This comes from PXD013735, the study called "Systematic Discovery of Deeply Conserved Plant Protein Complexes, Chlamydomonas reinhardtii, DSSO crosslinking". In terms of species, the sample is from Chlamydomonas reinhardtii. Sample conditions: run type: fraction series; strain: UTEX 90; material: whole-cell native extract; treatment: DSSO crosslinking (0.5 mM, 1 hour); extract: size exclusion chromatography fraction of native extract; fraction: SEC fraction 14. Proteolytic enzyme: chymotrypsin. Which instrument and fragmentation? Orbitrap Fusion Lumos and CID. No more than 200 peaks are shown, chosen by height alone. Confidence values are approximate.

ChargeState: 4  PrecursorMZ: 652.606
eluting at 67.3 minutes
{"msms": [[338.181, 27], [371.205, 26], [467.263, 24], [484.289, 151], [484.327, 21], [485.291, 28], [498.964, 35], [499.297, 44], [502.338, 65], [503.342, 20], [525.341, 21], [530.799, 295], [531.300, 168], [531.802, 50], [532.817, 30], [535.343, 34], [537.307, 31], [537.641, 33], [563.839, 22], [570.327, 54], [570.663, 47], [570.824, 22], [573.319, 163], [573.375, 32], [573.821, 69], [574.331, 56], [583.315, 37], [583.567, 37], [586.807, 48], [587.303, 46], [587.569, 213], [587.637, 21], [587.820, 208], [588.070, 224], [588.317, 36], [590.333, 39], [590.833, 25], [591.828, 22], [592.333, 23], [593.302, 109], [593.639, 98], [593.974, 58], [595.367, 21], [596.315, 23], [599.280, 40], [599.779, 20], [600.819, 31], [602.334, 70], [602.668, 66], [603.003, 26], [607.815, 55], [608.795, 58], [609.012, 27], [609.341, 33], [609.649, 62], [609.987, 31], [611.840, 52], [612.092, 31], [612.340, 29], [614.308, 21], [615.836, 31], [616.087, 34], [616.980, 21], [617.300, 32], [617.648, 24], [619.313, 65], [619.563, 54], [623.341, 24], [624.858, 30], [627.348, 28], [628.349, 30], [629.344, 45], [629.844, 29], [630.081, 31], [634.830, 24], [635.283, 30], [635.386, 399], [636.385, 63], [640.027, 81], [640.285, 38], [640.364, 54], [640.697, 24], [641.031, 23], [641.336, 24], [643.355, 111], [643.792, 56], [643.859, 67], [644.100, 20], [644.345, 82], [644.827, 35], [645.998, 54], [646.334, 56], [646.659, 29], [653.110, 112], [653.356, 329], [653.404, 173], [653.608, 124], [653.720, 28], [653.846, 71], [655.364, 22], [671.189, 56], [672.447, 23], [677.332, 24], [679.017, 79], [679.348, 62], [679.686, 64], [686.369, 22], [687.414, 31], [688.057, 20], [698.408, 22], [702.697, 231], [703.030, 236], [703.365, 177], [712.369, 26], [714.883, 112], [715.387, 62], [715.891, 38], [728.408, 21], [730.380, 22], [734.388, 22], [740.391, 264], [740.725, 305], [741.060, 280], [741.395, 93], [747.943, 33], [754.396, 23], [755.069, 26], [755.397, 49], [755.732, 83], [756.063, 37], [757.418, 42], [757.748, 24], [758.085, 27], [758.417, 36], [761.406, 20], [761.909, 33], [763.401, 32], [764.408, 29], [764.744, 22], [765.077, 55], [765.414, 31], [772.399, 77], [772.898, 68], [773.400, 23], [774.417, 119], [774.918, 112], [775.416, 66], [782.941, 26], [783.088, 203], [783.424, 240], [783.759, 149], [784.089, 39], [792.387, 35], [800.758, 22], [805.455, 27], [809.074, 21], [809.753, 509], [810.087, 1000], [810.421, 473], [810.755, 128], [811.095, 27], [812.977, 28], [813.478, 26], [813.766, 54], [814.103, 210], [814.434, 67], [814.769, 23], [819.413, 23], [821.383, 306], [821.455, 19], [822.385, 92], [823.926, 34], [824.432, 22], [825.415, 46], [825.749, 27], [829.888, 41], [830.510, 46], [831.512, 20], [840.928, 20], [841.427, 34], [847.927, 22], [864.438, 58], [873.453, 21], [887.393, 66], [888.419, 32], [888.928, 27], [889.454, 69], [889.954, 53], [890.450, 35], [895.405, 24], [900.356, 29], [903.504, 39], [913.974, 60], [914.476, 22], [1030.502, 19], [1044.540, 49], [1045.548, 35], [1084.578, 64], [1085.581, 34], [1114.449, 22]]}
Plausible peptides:
- FLKLAVSAPHDGPVDGLPRIADRY 0.90
PTMs: none; Calculated mass: 2606.3969 Da; Bonds covered: 15 of 23; Organism: Chlamydomonas reinhardtii; Measured neutral mass: 2606.395 Da
Explained peaks: 740.725 y21+++ M+1, 530.799 y9++, 741.060 y21+++ M+2, 740.391 y21+++, 783.424 y22+++ M+1, 703.030 y20+++ M+1, 702.697 y20+++, 588.070 y22++++ M+2, 587.569 y22++++, 587.820 y22++++ M+1, 783.088 y22+++, 703.365 y20+++ M+2, 531.300 y9++ M+1, 573.319 b17+++, 783.759 y22+++ M+2, 774.417 b15++, 774.918 b15++ M+1, 714.883 y13++, 593.302 y16+++, 593.639 y16+++ M+1, 741.395 y21+++ M+3, 679.017 y19+++, 772.399 y14++, 889.454 y16++, 772.898 y14++ M+1, 775.416 b15++ M+2, 502.338 b4, 619.313 y5-H2O, 679.686 y19+++ M+2, 715.387 y13++ M+1, 679.348 y19+++ M+1, 593.974 y16+++ M+2, 646.334 y18+++ M+1, 645.998 y18+++, 889.954 y16++ M+1, 531.802 y9++ M+2, 1044.540 y20-H2O++, 830.510 b8, 757.418 b22+++, 784.089 y22+++ M+3, 590.333 b11++, 715.891 y13++ M+2, 588.317 y22++++ M+3, 758.417 b22+++ M+3, 890.450 y16++ M+2, 616.087 y23++++ M+1, 841.427 y15++ M+1, 573.375 b5, 763.401 y14-H2O++, 615.836 y23++++, 532.817 b10++, 338.181 y2, 758.085 b22+++ M+2, 590.833 b11++ M+1, 757.748 b22+++ M+1, 672.447 b6, 773.400 y14++ M+2, 686.369 y12++, 484.327 b4-H2O, 873.453 y7-NH3, 616.980 y17+++, 503.342 b4 M+1, 831.512 b8 M+1, 840.928 y15++